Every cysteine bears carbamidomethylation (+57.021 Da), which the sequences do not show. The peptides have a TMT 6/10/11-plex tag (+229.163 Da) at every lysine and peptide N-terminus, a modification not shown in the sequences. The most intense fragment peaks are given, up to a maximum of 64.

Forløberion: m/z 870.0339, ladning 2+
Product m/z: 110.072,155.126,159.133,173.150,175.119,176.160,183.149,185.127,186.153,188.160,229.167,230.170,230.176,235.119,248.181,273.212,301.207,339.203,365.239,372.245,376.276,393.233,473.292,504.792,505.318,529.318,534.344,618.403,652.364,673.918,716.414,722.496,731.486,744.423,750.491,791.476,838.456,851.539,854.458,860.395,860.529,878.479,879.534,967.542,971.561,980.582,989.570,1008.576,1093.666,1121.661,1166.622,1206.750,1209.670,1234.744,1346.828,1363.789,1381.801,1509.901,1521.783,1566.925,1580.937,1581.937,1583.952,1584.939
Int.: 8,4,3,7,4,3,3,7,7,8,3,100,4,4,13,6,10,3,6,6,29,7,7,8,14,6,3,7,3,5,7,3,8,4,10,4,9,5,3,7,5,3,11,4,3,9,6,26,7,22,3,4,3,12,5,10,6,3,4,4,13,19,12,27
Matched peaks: 230.170 = whole tag, 376.276 = y1+, 1008.576 = b4+, 1121.661 = b5+, 505.318 = y2+, 1234.744 = b6+, 879.534 = b3+, 750.491 = b2+, 1363.789 = b7+, 980.582 = a4+, 504.792 = b4++, 731.486 = y4+, 618.403 = y3+, 393.233 = b1+, 1093.666 = a5+, 365.239 = a1+, 989.570 = y6+, 851.539 = a3+, 673.918 = y7++, 1346.828 = y7+, 860.529 = y5+, 1206.750 = a6+, 722.496 = a2+, 971.561 = y6-H2O+
Possible identities:
- YKEELIEK [0.99]
PTMs: only the fixed ones | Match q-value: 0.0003 | Protein: Ribosomal protein uL24-like (RPL26L1, Q9UNX3) | Position in protein: 135-142 | Species: Homo sapiens

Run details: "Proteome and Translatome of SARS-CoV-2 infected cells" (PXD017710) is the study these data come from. Species of origin: Homo sapiens. Enzyme used for proteolysis: trypsin. The measurements used Q Exactive HF as the mass spectrometer and HCD for fragmentation.